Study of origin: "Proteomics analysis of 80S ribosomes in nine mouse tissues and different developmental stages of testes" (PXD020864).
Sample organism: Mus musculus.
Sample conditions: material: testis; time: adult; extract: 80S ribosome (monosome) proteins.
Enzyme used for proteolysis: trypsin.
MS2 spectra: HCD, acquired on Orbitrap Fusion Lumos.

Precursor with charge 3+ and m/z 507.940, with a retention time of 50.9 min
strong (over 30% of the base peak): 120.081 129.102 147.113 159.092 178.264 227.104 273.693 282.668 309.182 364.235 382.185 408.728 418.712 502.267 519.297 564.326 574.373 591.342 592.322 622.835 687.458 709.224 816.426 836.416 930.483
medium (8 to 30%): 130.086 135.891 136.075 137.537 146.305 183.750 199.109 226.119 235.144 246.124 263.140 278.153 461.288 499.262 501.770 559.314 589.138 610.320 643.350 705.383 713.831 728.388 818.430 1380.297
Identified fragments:
  147.113 y(1) +K
  278.153 y(2) +M
  519.297 y(4) +IQ
  705.383 y(5) +W
  930.483 y(7) +PQ
  382.185 b(3) +(pyro)-QNR
  592.322 b(5) +PI
  502.267 b(8)++ +PQW
  622.835 b(10)++ +IQ
  129.102 y(1)-H2O
  130.086 y(1)-NH3
  564.326 a(5)
  159.092 W immonium
Interpretation: (pyro)-QNRPIPQWIQMK (highly likely)
Mods: cyclisation to pyroglutamate on the N-terminus; Formula: C69H108N20O17S; Theoretical neutral mass: 1520.7922 Da; Backbone bonds with an ion: 6 of 11; Protein match: Large ribosomal subunit protein eL39-like (Rpl39l, Q9CQD0); Stretches of unproven order: Q1-R3, P4-I5, P6-Q7, I9-Q10
Likely interfering peptide: LLHPIIPEQSTFK/3 at m/z 508.29, with b(3) 364.235, b(4) 461.288, b(5) 574.373, y(5) 610.320, b(6) 687.458, y(7) 836.416